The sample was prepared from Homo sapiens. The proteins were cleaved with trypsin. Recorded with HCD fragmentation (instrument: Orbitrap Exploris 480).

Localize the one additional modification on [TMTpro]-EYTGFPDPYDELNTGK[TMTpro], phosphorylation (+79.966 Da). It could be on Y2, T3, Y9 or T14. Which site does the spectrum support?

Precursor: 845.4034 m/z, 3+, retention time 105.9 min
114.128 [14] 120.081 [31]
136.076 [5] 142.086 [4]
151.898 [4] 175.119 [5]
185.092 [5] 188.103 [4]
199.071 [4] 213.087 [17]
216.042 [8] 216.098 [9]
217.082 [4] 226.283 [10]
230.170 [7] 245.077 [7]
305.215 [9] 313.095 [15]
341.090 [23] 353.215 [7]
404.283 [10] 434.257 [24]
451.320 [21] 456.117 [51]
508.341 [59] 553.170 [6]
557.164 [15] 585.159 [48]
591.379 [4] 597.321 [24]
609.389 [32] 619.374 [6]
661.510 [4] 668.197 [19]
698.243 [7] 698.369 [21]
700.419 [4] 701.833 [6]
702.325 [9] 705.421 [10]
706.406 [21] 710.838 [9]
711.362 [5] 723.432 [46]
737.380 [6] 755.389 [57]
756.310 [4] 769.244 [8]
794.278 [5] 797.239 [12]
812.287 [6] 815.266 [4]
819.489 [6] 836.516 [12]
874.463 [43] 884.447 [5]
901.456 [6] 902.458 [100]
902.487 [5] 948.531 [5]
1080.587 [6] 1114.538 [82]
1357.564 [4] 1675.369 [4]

Localization to Y9 is in line with y3+ at 609.389, y4+ at 723.432 and y5+ at 836.516; localization to T14 is not. The ions b4+ at 755.389, b5+ at 902.458 and b7+ at 1114.538 fit Y9 and not T3. b4+ at 755.389, b5+ at 902.458 and b7+ at 1114.538: consistent with Y9, not with Y2. The site turns out to be Y9: [TMTpro]-EYTGFPDPY[Phospho]DELNTGK[TMTpro].

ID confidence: firm, 99%
Peak annotations: F immonium = 120.081, Y immonium = 136.076, int PD-CO = 185.092, int NT-CO = 188.103, int PD = 213.087, Y(ph) immonium = 216.042, int NT = 216.098, int DE-CO = 217.082, int DE = 245.077, cleaved tag = 305.215, int PY[Phospho]-CO = 313.095, int PY[Phospho] = 341.090, y4-H2O++ = 353.215, b1+ = 434.257, y1+ = 451.320, int DPY[Phospho] = 456.117, y2+ = 508.341, int PDPY[Phospho] = 553.170, int PY[Phospho]DE = 585.159, y3-H2O+ = 591.379, b2+ = 597.321, y3+ = 609.389, int PDPY[Phospho]D = 668.197, int PY[Phospho]DEL = 698.243, b3+ = 698.369, y9-H2O++ = 701.833, y9-NH3++ = 702.325, y4-H2O+ = 705.421, y4-NH3+ = 706.406, y9++ = 710.838, y4+ = 723.432, b4-H2O+ = 737.380, b4+ = 755.389, int PDPY[Phospho]DE = 797.239, int PY[Phospho]DELN = 812.287, y5-NH3+ = 819.489, y5+ = 836.516, a5+ = 874.463, b5-H2O+ = 884.447, b5+ = 902.458, y6-NH3+ = 948.531, y7+ = 1080.587, b7+ = 1114.538